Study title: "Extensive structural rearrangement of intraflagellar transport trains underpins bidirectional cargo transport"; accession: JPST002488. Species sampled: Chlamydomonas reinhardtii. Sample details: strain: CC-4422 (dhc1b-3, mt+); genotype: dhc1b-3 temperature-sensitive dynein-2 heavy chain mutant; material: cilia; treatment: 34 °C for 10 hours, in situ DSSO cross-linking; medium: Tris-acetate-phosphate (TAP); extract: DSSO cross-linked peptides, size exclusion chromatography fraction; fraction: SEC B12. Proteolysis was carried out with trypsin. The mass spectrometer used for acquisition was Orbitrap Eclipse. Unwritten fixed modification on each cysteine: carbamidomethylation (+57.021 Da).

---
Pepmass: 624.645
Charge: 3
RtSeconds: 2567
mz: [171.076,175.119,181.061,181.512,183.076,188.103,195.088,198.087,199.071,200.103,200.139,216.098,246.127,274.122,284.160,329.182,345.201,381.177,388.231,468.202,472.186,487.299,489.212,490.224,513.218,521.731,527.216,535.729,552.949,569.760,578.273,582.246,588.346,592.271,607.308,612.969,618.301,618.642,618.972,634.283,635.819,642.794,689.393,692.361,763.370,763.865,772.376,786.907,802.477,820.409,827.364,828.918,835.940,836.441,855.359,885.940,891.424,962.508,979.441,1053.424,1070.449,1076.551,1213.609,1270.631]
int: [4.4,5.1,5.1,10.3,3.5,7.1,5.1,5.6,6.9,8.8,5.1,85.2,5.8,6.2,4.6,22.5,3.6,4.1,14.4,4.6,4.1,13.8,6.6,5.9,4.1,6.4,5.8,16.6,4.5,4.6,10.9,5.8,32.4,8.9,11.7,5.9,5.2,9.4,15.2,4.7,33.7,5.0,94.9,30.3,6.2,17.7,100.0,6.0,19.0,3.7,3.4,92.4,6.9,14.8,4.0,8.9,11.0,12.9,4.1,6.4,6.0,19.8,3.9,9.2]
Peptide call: TNICIGHNCITTVNVR [99%]
Elemental formula: C76H130N26O25S2
Matched intensity: 84%
Backbone bonds with an ion: 14 of 15
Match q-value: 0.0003
Residues the ladder does not order: N14-V15
Assigned peaks:
175.119 y1
388.231 y3
487.299 y4
588.346 y5
689.393 y6
345.201 y6++
802.477 y7
962.508 y8
1076.551 y9
1213.609 y10
607.308 y10++
1270.631 y11
635.819 y11++
692.361 y12++
772.376 y13++
828.918 y14++
552.949 y14+++
885.940 y15++
216.098 b2
329.182 b3
489.212 b4
1070.449 b9
535.729 b9++
592.271 b10++
642.794 b11++
763.370 y13-H2O++
763.865 y13-NH3++
820.409 y14-NH3++
198.087 b2-H2O
199.071 b2-NH3
472.186 b4-NH3
1053.424 b9-NH3
527.216 b9-NH3++
634.283 b11-NH3++
188.103 a2
618.642 prec-H2O+++
618.972 prec-NH3+++
195.088 internal GH
246.127 internal IC-CO
274.122 internal IC
468.202 internal CIGH